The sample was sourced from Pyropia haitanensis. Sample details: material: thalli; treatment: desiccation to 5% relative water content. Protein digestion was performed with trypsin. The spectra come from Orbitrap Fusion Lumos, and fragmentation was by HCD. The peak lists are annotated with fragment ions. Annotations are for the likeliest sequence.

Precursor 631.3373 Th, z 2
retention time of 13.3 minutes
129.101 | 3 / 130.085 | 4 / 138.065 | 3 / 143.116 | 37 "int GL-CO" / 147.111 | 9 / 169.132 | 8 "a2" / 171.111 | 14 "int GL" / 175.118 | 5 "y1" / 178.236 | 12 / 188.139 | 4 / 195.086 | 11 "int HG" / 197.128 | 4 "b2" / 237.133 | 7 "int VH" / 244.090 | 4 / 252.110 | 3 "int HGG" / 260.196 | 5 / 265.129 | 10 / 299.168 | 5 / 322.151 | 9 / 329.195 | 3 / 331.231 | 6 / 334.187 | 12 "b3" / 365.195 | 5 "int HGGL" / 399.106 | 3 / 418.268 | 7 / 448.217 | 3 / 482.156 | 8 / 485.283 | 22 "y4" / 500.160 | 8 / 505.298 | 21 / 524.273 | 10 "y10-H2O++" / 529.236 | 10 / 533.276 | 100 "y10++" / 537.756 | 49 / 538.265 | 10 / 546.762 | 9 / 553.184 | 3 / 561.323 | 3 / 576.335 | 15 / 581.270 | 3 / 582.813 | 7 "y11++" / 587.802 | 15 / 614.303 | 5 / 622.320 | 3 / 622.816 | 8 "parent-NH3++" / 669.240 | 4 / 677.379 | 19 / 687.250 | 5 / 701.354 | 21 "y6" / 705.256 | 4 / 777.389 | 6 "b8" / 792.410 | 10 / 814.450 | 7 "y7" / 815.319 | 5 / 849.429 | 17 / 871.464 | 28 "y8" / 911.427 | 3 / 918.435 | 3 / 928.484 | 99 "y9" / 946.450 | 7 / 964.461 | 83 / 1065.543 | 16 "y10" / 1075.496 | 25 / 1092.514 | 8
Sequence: PVHGGLSEPVNR
Assignment confidence: confident
PTMs: none; Calculated monoisotopic mass: 1260.6575 Da; Precursor mass error: +2.0 ppm; Matched intensity: 49%; Bond coverage: 8 of 11; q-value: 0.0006; Neutral mass: 1260.660 Da